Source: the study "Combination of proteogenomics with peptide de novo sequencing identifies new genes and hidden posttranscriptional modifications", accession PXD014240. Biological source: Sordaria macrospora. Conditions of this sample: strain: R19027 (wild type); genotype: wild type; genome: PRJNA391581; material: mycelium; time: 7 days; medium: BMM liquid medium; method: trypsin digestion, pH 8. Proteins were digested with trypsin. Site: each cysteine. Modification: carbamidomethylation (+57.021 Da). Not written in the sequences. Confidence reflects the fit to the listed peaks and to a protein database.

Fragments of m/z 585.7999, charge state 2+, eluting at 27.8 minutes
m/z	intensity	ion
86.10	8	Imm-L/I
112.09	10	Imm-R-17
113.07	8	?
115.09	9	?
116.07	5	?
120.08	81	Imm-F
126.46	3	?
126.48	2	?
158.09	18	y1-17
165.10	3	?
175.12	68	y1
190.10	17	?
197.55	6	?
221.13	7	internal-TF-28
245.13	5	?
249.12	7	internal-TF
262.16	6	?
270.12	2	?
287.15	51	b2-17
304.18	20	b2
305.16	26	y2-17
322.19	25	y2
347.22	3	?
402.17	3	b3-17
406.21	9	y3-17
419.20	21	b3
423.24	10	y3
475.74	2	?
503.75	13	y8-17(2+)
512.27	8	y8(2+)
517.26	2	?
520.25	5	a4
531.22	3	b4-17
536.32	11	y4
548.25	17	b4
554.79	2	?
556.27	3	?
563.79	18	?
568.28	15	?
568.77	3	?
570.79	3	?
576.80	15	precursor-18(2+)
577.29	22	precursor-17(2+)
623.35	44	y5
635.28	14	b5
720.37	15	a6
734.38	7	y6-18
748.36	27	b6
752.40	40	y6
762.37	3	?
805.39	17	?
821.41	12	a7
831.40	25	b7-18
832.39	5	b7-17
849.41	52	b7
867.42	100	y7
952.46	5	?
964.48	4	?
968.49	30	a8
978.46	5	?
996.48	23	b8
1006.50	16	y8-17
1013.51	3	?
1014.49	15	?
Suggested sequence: FRDESLTFR (confidence 99%)
Modifications: none | Calculated mass: 1169.5829 Da | Precursor mass error: +2.0 ppm | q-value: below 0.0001 | Source protein: ABC transporter domain-containing protein (SMACR_02792, A0A8S8ZVH1)